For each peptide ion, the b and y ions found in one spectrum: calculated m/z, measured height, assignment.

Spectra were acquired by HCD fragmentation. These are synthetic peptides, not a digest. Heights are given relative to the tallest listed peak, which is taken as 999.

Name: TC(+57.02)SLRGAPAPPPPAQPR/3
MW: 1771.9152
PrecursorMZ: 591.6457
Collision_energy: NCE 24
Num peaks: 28
175.1190 2 y1
262.0856 16 b2
284.6637 4 y5^2
333.1901 91 y6^2
373.6843 33 b7^2
381.7165 142 y7^2
422.2107 38 b8^2
430.2429 999 y8^2
457.7293 174 b9^2
506.2556 250 b10^2
514.2878 11 y10^2
554.7820 89 b11^2
568.3202 71 y5
603.3084 16 b12^2
618.3028 3 b5
665.3729 243 y6
712.9097 4 y14^2
746.3614 53 b7
751.3826 2 b15^2
756.4257 35 y15^2
762.4257 314 y7
843.4141 9 b8
859.4785 79 y8
914.4512 552 b9
930.5156 6 y9
1011.5040 19 b10
1027.5684 3 y10
1108.5568 2 b11

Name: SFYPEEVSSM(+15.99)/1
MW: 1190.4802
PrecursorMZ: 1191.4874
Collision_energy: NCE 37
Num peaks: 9
166.0532 999 y1
235.1077 783 b2
253.0853 940 y2
340.1173 427 y3
398.1711 314 b3
439.1857 122 y4
624.2664 68 b5
753.3090 71 b6
794.3237 139 y7

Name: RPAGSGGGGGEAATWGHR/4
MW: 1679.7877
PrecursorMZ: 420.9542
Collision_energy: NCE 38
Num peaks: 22
175.1190 999 y1
254.1611 259 b2
263.6403 39 b6^2
278.1429 29 y4^2
292.1510 50 b7^2
312.1779 147 y2
325.1983 254 b3
328.6668 175 y5^2
364.1854 97 y6^2
369.1993 923 y3
382.2197 408 b4
399.7039 152 y7^2
469.2518 248 b5
492.7359 35 y9^2
526.2732 325 b6
555.2786 932 y4
583.2947 178 b7
640.3162 96 b8
656.3263 695 y5
727.3634 534 y6
754.3591 97 b10
798.4006 386 y7